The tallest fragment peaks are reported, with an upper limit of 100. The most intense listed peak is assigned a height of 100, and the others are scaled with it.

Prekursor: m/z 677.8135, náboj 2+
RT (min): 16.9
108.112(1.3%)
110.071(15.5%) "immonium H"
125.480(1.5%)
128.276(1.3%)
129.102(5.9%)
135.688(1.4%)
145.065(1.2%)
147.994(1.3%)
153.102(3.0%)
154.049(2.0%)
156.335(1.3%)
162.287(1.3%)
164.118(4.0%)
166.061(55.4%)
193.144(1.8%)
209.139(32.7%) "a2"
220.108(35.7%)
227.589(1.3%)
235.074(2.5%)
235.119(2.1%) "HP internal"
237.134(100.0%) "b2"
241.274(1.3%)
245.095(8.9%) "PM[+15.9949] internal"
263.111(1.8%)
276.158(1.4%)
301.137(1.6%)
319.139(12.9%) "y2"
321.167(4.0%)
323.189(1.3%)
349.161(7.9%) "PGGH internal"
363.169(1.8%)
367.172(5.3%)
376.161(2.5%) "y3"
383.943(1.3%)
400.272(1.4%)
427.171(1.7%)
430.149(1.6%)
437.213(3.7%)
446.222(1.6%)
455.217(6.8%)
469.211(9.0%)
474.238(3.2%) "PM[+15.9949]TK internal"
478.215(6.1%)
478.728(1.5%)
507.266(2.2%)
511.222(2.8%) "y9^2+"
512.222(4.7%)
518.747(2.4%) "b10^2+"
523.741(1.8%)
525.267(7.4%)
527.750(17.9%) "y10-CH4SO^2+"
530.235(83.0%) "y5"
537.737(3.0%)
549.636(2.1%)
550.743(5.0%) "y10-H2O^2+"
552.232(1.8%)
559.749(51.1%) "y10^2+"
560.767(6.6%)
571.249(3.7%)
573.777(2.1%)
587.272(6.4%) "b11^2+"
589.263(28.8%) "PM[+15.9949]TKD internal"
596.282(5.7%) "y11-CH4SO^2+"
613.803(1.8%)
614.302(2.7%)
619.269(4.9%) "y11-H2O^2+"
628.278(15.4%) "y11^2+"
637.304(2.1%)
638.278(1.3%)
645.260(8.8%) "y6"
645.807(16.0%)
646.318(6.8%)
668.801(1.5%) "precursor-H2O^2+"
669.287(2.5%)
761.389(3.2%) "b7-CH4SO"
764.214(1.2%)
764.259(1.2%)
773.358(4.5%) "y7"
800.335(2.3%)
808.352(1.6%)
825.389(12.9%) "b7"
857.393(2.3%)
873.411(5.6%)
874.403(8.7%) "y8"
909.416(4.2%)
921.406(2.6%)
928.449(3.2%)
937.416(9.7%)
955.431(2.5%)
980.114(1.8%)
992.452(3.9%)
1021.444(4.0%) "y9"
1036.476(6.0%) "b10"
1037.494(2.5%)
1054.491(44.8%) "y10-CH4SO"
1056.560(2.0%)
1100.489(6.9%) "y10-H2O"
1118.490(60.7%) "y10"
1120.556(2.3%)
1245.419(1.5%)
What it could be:
1. VHPM[+15.9949]TKDPGGHY 0.99
Monoisotopic mass: 1353.6136 Da | Error: -0.8 ppm | Explained intensity: 66% | Bond coverage: 10 of 11 | Neutral mass: 1353.612 Da | Order not shown by the fragments: P8-G9

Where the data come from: Taxonomy: Homo sapiens. These are HCD spectra.